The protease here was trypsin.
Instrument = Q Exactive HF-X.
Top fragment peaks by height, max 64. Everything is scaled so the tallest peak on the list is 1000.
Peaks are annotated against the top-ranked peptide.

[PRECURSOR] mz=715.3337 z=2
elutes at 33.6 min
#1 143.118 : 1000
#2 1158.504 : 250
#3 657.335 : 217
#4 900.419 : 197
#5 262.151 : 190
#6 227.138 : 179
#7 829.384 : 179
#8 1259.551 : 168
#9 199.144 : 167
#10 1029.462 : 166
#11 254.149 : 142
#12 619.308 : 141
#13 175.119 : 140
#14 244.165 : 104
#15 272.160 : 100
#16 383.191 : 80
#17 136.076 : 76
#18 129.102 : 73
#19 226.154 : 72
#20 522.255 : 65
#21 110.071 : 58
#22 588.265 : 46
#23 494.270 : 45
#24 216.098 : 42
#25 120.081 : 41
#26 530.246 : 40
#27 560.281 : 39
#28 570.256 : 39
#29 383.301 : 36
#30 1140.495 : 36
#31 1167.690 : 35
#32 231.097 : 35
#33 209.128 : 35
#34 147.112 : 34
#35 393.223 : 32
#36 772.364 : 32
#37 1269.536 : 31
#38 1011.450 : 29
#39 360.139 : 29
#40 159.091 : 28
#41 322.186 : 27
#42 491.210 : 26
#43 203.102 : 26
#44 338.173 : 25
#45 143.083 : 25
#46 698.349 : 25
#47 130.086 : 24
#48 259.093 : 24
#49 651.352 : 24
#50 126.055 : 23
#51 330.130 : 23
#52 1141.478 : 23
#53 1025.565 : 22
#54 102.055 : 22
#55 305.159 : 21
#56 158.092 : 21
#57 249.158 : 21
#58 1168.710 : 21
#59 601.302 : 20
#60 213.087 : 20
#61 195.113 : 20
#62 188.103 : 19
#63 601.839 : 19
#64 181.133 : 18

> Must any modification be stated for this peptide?
Yes, it is modified: carbamidomethylation on the N-terminus.

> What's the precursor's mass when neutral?
It is 1428.653 Da, since (m/z − 1.00728) × 2 gives that value.

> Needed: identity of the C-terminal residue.
R, arginine.

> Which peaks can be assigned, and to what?
y(1) at 175.12, y(2) at 322.19, y(3) at 393.22, y(4) at 494.27, y(5) at 657.34, y(6) at 772.36, y(7) at 829.38, y(8) at 900.42, y(9) at 1029.46, y(10) at 1158.50, y(11) at 1259.55, b(2) at 272.16, b(4) at 530.25, y(1)-17 at 158.09, y(2)-17 at 305.16, y(9)-18 at 1011.45, y(10)-18 at 1140.50, y(10)-17 at 1141.48, b(2)-18 at 254.15, b(3)-18 at 383.19, a(1) at 143.12, a(2) at 244.17, int TE-28 at 203.10, int TE-18 at 213.09, int TE at 231.10, int EE at 259.09, int EEA at 330.13, int TEE at 360.14, imm. E at 102.06, imm. F at 120.08, imm. Y at 136.08

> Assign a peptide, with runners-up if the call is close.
{"(cam)-LTEEAGDYTAFR": 0.85}